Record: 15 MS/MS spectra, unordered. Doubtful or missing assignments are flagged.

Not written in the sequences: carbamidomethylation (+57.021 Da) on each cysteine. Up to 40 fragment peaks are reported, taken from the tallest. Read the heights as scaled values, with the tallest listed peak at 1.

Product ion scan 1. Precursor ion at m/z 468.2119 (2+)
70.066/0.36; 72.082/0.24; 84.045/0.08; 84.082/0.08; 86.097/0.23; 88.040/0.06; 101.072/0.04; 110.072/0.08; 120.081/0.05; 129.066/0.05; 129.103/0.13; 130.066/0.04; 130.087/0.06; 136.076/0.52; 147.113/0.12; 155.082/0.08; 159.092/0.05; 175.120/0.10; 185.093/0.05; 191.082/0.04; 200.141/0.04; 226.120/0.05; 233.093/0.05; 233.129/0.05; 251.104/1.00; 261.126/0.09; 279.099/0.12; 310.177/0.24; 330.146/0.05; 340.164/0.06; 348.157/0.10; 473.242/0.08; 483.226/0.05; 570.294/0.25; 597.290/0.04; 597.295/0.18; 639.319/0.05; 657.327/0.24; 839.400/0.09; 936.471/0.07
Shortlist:
#1 DYSPYYK: 0.95
Modifications: none
Mass error: +2.1 ppm
Backbone bonds with an ion: 5 of 6
Peak annotations: 70.066 = imm P; 84.082 = imm K-NH3; 88.040 = a1; 129.103 = y1-H2O; 130.087 = y1-NH3; 136.076 = imm Y; 147.113 = y1; 185.093 = internal SP; 233.129 = internal PY-CO; 251.104 = a2; 261.126 = internal PY; 279.099 = b2; 310.177 = y2; 330.146 = internal YSP-H2O; 348.157 = internal YSP; 473.242 = y3; 570.294 = y4; 639.319 = y5-H2O; 657.327 = y5

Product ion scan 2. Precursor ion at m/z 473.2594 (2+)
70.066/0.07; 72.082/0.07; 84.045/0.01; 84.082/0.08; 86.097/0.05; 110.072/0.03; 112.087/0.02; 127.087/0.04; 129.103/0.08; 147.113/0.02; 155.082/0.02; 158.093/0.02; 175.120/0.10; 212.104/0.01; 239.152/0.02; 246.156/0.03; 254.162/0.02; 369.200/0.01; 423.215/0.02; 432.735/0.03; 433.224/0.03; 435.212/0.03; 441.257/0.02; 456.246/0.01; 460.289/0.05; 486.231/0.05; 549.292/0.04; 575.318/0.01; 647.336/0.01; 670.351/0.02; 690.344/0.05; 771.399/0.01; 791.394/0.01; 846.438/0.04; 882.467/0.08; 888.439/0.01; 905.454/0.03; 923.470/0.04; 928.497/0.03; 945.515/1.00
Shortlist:
#1 VRDDLATR: 0.98
Modifications: none
Mass error: +0.3 ppm
Backbone bonds with an ion: 6 of 7
Peak annotations: 72.082 = imm V; 86.097 = imm L/I; 112.087 = imm R-NH3; 158.093 = y1-NH3; 175.120 = y1; 239.152 = b2-NH3; 460.289 = y4; 486.231 = b4; 575.318 = y5; 670.351 = b6; 690.344 = y6; 771.399 = b7; 846.438 = y7; 945.515 = precursor

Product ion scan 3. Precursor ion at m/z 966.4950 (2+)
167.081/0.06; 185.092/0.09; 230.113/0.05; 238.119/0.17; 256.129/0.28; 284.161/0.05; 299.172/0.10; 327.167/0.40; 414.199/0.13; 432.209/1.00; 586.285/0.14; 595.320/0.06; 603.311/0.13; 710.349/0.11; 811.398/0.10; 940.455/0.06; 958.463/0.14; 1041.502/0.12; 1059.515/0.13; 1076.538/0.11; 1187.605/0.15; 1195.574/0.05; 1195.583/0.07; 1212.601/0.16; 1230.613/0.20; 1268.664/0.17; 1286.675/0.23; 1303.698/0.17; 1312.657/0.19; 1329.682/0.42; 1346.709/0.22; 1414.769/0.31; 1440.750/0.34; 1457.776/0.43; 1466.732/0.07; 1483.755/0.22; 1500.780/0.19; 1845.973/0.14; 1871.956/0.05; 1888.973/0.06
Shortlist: unassigned

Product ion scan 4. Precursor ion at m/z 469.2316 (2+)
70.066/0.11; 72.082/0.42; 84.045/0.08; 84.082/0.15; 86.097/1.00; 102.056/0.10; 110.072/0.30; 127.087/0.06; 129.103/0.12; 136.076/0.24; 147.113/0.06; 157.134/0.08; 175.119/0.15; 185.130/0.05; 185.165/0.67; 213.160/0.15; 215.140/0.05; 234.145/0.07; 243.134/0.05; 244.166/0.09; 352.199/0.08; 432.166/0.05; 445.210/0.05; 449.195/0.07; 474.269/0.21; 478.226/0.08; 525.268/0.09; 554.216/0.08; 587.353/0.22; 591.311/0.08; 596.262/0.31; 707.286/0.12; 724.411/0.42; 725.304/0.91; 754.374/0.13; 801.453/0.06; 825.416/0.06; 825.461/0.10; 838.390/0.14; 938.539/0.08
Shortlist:
#1 VIEFNCR: 0.95
Modifications: only the fixed ones
Mass error: -0.1 ppm
Backbone bonds with an ion: 5 of 6
Peak annotations: 72.082 = imm V; 84.045 = imm E-H2O; 86.097 = imm L/I; 102.056 = imm E; 175.119 = y1; 185.165 = a2; 213.160 = b2; 215.140 = internal IE-CO; 243.134 = internal IE; 432.166 = y3-NH3; 449.195 = y3; 596.262 = y4; 725.304 = y5; 838.390 = y6

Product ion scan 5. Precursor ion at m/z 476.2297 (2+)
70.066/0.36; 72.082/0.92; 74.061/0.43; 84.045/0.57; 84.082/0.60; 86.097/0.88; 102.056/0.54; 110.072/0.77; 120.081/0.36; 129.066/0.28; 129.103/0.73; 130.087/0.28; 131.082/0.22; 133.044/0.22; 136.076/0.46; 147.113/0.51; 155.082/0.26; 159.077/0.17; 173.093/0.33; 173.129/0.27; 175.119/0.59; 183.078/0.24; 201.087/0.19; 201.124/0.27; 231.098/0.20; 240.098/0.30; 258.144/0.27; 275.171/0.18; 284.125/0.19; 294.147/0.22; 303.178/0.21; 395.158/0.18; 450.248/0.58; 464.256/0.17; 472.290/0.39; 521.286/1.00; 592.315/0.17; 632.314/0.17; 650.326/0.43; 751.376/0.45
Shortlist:
#1 EATEAFQR: 0.98
Modifications: none
Mass error: -1.0 ppm
Backbone bonds with an ion: 6 of 7
Peak annotations: 74.061 = imm T; 84.045 = imm E-H2O; 102.056 = a1; 120.081 = imm F; 173.093 = a2; 175.119 = y1; 183.078 = b2-H2O; 201.087 = b2; 284.125 = b3-H2O; 303.178 = y2; 450.248 = y3; 521.286 = y4; 632.314 = y5-H2O; 650.326 = y5; 751.376 = y6

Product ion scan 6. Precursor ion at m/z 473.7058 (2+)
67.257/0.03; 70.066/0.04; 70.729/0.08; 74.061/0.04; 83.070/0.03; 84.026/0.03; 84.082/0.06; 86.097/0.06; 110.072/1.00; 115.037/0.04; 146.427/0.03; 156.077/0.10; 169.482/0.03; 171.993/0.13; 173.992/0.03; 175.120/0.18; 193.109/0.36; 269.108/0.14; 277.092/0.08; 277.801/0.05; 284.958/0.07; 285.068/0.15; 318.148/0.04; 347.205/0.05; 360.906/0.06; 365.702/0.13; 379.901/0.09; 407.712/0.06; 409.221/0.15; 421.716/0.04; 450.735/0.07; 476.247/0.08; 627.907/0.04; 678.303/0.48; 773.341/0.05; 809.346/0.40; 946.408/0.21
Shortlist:
#1 HMSDETAR: 0.90
Modifications: none
Mass error: -0.4 ppm
Backbone bonds with an ion: 5 of 7
Peak annotations: 74.061 = imm T; 110.072 = imm H; 175.120 = y1; 269.108 = b2; 347.205 = y3; 476.247 = y4; 678.303 = y6; 809.346 = y7; 946.408 = precursor

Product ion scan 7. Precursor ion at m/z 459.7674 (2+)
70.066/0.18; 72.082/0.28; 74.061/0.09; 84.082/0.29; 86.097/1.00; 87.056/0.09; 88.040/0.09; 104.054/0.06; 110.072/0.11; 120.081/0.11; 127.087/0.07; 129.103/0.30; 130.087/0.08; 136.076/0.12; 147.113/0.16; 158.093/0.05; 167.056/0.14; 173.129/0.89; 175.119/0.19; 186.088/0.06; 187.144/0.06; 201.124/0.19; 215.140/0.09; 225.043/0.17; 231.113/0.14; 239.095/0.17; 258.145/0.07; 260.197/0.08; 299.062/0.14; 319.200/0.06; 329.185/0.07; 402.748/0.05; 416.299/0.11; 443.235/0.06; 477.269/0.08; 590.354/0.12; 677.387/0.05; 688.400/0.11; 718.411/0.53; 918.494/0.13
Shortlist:
#1 SLGALSATAK: 0.90
Modifications: none
Mass error: +2.2 ppm
Backbone bonds with an ion: 6 of 9
Peak annotations: 74.061 = imm T; 84.082 = imm K-NH3; 86.097 = imm L/I; 129.103 = y1-H2O; 130.087 = y1-NH3; 147.113 = y1; 173.129 = a2; 201.124 = b2; 258.145 = b3; 319.200 = y3; 329.185 = b4; 477.269 = y5; 590.354 = y6; 718.411 = y8

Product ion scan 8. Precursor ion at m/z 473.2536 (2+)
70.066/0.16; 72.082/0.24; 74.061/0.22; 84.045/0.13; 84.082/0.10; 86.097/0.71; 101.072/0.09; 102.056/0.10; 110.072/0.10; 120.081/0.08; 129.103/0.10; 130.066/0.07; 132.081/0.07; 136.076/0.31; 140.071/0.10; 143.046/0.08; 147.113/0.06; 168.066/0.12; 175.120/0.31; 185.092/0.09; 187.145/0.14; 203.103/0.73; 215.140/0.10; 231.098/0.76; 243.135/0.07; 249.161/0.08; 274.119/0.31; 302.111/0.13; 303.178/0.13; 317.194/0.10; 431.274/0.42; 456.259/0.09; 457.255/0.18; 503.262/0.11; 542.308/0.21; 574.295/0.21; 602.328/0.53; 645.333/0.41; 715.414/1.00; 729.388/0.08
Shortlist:
#1 TELEGLGAR: 0.80
#2 none of these: 0.20
Peak annotations: 74.061 = a1; 84.045 = imm E-H2O; 86.097 = imm L/I; 102.056 = imm E; 175.120 = y1; 203.103 = a2; 215.140 = internal EL-CO; 231.098 = b2; 243.135 = internal EL; 303.178 = y3; 456.259 = y5-NH3; 602.328 = y6; 715.414 = y7

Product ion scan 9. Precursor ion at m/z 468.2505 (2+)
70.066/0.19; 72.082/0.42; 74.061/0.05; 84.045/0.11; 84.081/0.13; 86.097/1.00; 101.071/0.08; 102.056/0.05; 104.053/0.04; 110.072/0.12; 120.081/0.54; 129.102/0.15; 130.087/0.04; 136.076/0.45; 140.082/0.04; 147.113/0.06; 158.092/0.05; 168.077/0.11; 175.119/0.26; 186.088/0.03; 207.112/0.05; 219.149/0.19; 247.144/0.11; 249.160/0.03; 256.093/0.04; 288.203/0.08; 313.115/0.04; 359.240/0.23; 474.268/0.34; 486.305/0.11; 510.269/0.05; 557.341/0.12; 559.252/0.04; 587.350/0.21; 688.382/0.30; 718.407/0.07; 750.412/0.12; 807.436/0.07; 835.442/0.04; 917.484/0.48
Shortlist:
#1 QGYLDALR: 0.99
Modifications: none
Mass error: -0.8 ppm
Backbone bonds with an ion: 7 of 7
Peak annotations: 84.045 = imm Q-NH3; 86.097 = imm L/I; 101.071 = a1; 136.076 = imm Y; 158.092 = a2; 168.077 = b2-H2O; 175.119 = y1; 186.088 = b2; 288.203 = y2; 359.240 = y3; 474.268 = y4; 559.252 = b5-H2O; 587.350 = y5; 750.412 = y6; 807.436 = y7

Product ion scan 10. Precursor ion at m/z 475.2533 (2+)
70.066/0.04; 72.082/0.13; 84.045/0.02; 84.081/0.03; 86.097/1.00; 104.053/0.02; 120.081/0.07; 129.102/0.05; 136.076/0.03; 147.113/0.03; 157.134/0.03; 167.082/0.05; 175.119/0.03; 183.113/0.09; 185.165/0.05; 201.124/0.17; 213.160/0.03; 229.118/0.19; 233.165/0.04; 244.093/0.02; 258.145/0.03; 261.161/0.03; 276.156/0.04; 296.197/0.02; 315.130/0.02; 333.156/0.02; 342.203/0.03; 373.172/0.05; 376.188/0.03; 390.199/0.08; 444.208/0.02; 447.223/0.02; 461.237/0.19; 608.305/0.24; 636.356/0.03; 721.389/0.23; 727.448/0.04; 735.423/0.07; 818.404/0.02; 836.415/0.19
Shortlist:
#1 LDLFANEK: 0.99
Modifications: none
Mass error: +0.4 ppm
Backbone bonds with an ion: 7 of 7
Peak annotations: 84.045 = imm E-H2O; 84.081 = imm K-NH3; 86.097 = imm L/I; 120.081 = imm F; 129.102 = y1-H2O; 147.113 = y1; 201.124 = a2; 229.118 = b2; 233.165 = internal LF-CO; 244.093 = internal NE; 258.145 = y2-H2O; 261.161 = internal LF; 276.156 = y2; 315.130 = internal ANE; 333.156 = internal FAN; 342.203 = b3; 373.172 = y3-NH3; 376.188 = internal DLF; 390.199 = y3; 444.208 = y4-NH3; 447.223 = internal DLFA; 461.237 = y4; 608.305 = y5; 721.389 = y6; 818.404 = y7-H2O; 836.415 = y7

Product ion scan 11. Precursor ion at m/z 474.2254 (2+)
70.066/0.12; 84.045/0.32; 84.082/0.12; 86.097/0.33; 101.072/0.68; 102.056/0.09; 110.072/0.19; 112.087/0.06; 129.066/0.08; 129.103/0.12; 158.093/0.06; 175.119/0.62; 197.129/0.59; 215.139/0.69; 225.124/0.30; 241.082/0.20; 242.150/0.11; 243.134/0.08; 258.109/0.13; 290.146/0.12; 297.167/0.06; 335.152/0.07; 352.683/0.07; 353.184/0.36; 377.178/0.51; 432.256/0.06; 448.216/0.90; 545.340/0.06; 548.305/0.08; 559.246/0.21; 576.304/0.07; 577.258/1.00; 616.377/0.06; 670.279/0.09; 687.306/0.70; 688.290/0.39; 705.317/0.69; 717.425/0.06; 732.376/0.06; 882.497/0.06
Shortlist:
#1 ELQEASDR: 0.98
Modifications: none
Mass error: +0.7 ppm
Backbone bonds with an ion: 6 of 7
Peak annotations: 84.045 = imm E-H2O; 86.097 = imm L/I; 101.072 = imm Q; 102.056 = a1; 112.087 = imm R-NH3; 158.093 = y1-NH3; 175.119 = y1; 215.139 = a2; 225.124 = b2-H2O; 242.150 = internal LQ; 243.134 = b2; 258.109 = internal QE; 290.146 = y2; 353.184 = b3-H2O; 377.178 = y3; 448.216 = y4; 559.246 = y5-H2O; 577.258 = y5; 687.306 = y6-H2O; 688.290 = y6-NH3; 705.317 = y6

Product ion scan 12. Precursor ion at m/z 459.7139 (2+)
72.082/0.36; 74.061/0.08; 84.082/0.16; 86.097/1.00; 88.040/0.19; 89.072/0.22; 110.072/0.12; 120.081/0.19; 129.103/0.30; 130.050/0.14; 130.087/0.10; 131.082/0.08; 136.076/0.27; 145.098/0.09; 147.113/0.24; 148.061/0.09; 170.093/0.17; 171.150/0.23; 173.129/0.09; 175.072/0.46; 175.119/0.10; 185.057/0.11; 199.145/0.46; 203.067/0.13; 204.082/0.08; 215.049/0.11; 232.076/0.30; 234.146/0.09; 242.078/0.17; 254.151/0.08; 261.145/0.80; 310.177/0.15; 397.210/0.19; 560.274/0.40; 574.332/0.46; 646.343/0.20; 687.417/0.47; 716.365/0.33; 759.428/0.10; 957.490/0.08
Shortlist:
#1 DSGVYSYK: 0.95
Modifications: none
Mass error: +0.2 ppm
Backbone bonds with an ion: 5 of 7
Peak annotations: 72.082 = imm V; 84.082 = imm K-NH3; 88.040 = a1; 129.103 = y1-H2O; 130.087 = y1-NH3; 136.076 = imm Y; 147.113 = y1; 175.072 = a2; 185.057 = b2-H2O; 203.067 = b2; 242.078 = b3-H2O; 310.177 = y2; 397.210 = y3; 560.274 = y4; 716.365 = y6

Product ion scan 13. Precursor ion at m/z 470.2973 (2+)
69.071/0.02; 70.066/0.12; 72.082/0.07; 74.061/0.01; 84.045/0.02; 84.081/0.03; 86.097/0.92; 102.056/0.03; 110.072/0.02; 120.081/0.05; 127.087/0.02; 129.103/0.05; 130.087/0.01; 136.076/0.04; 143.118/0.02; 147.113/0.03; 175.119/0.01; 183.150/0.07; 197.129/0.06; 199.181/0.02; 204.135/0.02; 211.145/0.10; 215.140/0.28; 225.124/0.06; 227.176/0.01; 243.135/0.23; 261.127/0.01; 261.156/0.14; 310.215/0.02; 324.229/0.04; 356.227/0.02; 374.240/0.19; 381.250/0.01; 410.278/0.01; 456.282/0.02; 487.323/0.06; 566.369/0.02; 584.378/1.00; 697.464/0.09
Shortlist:
#1 ELIPLLGGK: 0.99
Modifications: none
Mass error: -0.0 ppm
Backbone bonds with an ion: 7 of 8
Peak annotations: 70.066 = imm P; 84.045 = imm E-H2O; 84.081 = imm K-NH3; 86.097 = imm L/I; 102.056 = a1; 129.103 = y1-H2O; 130.087 = y1-NH3; 147.113 = y1; 183.150 = internal IP-CO; 199.181 = internal LI-CO; 204.135 = y2; 211.145 = internal IP; 215.140 = a2; 225.124 = b2-H2O; 227.176 = internal LI; 243.135 = b2; 261.156 = y3; 324.229 = internal LIP; 356.227 = y4-H2O; 374.240 = y4; 381.250 = internal PLLG; 487.323 = y5; 584.378 = y6; 697.464 = y7

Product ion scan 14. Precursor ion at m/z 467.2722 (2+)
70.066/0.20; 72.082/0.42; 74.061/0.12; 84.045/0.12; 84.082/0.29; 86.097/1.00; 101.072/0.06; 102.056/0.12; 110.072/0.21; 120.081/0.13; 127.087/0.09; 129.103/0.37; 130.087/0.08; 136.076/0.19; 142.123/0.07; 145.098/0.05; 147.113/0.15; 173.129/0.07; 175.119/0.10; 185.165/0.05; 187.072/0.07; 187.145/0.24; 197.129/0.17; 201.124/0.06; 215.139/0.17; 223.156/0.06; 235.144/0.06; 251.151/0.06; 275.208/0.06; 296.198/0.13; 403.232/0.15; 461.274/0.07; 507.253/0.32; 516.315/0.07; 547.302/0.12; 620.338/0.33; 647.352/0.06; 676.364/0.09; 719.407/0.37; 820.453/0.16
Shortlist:
#1 ITVLTSGSR: 0.95
Modifications: none
Mass error: +0.8 ppm
Backbone bonds with an ion: 5 of 8
Peak annotations: 72.082 = imm V; 74.061 = imm T; 86.097 = imm L/I; 173.129 = internal TV-CO; 175.119 = y1; 187.145 = a2; 197.129 = b2-H2O; 201.124 = internal TV; 215.139 = b2; 296.198 = b3-H2O; 507.253 = y5; 620.338 = y6; 719.407 = y7; 820.453 = y8

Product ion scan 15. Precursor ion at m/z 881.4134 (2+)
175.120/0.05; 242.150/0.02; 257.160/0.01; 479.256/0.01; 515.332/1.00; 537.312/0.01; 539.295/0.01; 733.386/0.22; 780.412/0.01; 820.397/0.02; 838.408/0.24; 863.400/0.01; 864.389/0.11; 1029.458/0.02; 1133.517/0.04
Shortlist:
#1 EGGATVFAYHVNDPER: 0.60
#2 none of these: 0.40
Peak annotations: 175.120 = y1; 1029.458 = y8

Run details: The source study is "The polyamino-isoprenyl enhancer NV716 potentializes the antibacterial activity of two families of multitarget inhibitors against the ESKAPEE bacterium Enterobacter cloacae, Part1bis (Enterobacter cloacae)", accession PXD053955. The sample under study is from Enterobacter cloacae. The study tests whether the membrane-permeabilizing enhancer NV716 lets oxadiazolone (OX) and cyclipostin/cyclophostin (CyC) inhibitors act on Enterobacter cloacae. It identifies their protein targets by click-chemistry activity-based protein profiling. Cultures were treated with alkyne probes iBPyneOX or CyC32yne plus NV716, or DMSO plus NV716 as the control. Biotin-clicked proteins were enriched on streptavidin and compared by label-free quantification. Proteins were subjected to digestion with trypsin. The measurements were made on Q Exactive Plus. Note that fragments of known charge are reported as if singly charged.